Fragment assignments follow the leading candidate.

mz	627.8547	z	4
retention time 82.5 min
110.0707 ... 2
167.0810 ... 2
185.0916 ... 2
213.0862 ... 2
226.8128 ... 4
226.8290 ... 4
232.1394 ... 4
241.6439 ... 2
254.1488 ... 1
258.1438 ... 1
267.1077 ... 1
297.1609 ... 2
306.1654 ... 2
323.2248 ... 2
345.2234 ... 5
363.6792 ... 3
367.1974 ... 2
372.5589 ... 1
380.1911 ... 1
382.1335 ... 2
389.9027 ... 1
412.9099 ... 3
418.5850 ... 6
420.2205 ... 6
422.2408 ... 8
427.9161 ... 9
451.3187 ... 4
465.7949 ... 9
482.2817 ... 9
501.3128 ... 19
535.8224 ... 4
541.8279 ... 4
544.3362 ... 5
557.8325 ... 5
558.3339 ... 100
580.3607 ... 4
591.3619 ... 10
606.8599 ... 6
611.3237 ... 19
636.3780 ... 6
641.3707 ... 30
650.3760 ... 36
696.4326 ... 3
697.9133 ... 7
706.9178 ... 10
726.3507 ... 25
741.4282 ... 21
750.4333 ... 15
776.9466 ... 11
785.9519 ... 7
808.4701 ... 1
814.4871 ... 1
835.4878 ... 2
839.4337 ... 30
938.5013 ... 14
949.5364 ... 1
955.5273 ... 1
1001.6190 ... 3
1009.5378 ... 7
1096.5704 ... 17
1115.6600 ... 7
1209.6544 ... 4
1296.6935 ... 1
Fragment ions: 110.0707: Imm-H | 167.0810: int PS-H2O | 185.0916: int PS | 232.1394: y2 | 241.6439: y4++ | 258.1438: int SAV | 267.1077: int EH | 297.1609: y5-H2O++ | 306.1654: y5++ | 345.2234: y3 | 363.6792: y6++ | 380.1911: int EHL | 382.1335: int DEH | 420.2205: y7++ | 465.7949: b5++ | 482.2817: y4 | 501.3128: b6++ | 558.3339: b7++ | 606.8599: b8++ | 611.3237: y5 | 641.3707: b9-H2O++ | 650.3760: b9++ | 697.9133: b10-H2O++ | 706.9178: b10++ | 726.3507: y6 | 741.4282: b11-H2O++ | 750.4333: b11++ | 776.9466: b12-H2O++ | 785.9519: b12++ | 814.4871: b4-NH3 | 835.4878: b13++ | 839.4337: y7 | 938.5013: y8 | 949.5364: b15++ | 1001.6190: b6 | 1009.5378: y9 | 1096.5704: y10 | 1115.6600: b7 | 1209.6544: y11 | 1296.6935: y12
Top hit: (tmtpro)-RWLAVANPSLSAVLDEHLGR
Probability: 0.99
Modifications: a TMTpro tag on the N-terminus | Molecular formula: C106[13C]7H183N31[15N]2O31 | Explained intensity: 83% | Backbone bonds with an ion: 14 of 19 | Measured neutral mass: 2507.390 Da

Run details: Protease used: trypsin. The measurements were made on Orbitrap Fusion Lumos.